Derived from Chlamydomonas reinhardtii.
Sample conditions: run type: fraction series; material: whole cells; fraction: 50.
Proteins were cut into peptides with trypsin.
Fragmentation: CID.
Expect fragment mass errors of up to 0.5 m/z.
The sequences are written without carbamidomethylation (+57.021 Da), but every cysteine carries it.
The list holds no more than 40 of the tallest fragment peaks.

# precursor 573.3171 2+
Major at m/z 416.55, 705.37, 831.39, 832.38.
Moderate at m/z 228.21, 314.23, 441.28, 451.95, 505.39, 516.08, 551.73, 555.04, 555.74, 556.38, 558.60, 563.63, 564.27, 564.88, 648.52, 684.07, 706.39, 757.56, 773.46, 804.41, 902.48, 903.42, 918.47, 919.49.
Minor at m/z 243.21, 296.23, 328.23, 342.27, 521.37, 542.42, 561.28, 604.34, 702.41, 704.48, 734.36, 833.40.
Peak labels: {"505.39": "y_4", "604.34": "y_5", "705.37": "y_6", "804.41": "y_7", "918.47": "y_8", "228.21": "b_2", "342.27": "b_3", "441.28": "b_4", "542.42": "b_5", "314.23": "a_3", "564.27": "p-H2O++", "706.39": "y_6 isotope", "919.49": "y_8 isotope"}
Peptide: NLNVTVQTTR (99%)
Elemental formula: C47H84N16O17
Matched intensity: 25%
Cleavages seen: 5 of 9
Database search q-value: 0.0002
From protein: Plastid lipid-associated protein/fibrillin conserved domain-containing protein (CHLRE_03g197650v5, A0A2K3DYR0)
Protein positions: 195-204
Neutral mass: 1144.620 Da
Residues the ladder does not order: N1-L2, Q7-R10